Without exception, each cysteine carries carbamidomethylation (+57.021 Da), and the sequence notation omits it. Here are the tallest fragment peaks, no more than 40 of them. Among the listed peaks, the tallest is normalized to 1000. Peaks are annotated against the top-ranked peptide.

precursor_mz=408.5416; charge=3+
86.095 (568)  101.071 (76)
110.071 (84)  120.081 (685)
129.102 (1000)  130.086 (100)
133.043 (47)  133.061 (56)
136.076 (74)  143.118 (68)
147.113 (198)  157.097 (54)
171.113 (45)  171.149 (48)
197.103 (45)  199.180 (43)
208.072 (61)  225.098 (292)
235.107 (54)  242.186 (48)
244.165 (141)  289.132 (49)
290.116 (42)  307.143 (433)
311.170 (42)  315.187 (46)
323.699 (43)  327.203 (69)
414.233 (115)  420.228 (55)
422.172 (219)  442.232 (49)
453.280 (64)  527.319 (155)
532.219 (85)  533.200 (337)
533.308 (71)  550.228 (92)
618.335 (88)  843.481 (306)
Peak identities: 147.113 = y1, 307.143 = y2, 422.172 = y3, 550.228 = y4, 242.186 = b2, 527.319 = b5, 129.102 = y1-H2O, 130.086 = y1-NH3, 289.132 = y2-H2O, 290.116 = y2-NH3, 532.219 = y4-H2O, 533.200 = y4-NH3, 143.118 = GL-CO internal, 171.113 = GL internal, 414.233 = KGLD internal, 86.095 = immonium L/I, 101.071 = immonium Q, 120.081 = immonium F, 133.043 = immonium C(cam)
Best hit: IKGLDFQDCK (almost certain, 99%)
Mods: only the fixed ones | Calculated monoisotopic mass: 1222.6016 Da | Intensity explained: 71% | Bond coverage: 6 of 9 | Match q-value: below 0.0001 | From protein: Uncharacterized protein (SMACR_01977, A0A8S8ZPR4) | Residues: 94-103 | Taxon: Sordaria macrospora | Stretches of unproven order: I1-K2, G3-D5

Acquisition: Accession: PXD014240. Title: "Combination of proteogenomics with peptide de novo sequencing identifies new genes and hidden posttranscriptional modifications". The sample derives from Sordaria macrospora. Experimental condition: strain: R19027 (wild type); genotype: wild type; genome: PRJNA391581; material: mycelium; time: 7 days; medium: BMM liquid medium; method: trypsin digestion, pH 8. Peptides were produced with trypsin as the protease.